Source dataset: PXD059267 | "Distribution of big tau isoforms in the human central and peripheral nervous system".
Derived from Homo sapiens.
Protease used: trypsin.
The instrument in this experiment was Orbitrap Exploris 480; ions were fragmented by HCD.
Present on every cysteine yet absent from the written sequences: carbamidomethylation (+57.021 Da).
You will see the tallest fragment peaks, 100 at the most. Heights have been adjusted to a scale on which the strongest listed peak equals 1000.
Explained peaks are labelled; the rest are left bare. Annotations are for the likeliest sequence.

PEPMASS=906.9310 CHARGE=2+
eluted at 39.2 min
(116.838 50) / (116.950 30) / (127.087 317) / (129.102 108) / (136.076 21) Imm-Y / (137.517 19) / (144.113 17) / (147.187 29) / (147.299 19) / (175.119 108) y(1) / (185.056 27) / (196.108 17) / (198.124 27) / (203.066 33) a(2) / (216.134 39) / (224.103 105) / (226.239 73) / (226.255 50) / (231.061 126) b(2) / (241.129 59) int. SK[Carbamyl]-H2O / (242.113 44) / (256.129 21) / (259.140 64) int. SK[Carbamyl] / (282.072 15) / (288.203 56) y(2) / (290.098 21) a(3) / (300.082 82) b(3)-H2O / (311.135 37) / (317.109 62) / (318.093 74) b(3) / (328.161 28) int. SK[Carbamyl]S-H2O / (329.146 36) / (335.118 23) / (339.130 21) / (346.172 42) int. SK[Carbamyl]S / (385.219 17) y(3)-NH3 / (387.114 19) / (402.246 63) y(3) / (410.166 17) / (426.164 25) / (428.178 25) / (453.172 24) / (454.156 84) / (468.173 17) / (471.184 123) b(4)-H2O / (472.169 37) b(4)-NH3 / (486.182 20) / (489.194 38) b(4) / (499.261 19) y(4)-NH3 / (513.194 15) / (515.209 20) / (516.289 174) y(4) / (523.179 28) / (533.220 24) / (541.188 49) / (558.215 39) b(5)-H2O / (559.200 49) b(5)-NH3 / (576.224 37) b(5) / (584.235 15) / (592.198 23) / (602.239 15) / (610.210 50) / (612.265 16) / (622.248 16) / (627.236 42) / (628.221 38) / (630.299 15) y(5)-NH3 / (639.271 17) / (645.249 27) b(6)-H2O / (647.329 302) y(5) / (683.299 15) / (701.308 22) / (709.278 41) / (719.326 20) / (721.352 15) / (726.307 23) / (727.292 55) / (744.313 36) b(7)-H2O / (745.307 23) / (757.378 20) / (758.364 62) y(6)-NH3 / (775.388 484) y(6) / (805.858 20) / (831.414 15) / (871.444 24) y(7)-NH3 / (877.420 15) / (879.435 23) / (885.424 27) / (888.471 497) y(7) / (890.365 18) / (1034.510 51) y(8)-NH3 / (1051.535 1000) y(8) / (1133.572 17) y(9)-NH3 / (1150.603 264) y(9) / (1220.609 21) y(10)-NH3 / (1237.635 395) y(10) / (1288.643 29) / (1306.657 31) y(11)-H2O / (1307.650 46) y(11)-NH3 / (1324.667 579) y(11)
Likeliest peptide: DDSK[Carbamyl]SSVYLQMNNLR, probability 90%
PTMs: carbamylation on K4
Elemental formula: C74H121N23O28S
Theoretical neutral mass: 1811.8472 Da
Mass error: +0.1 ppm
Explained intensity: 70%
Bond coverage: 13 of 14
Neutral mass: 1811.847 Da
Residues the ladder does not order: none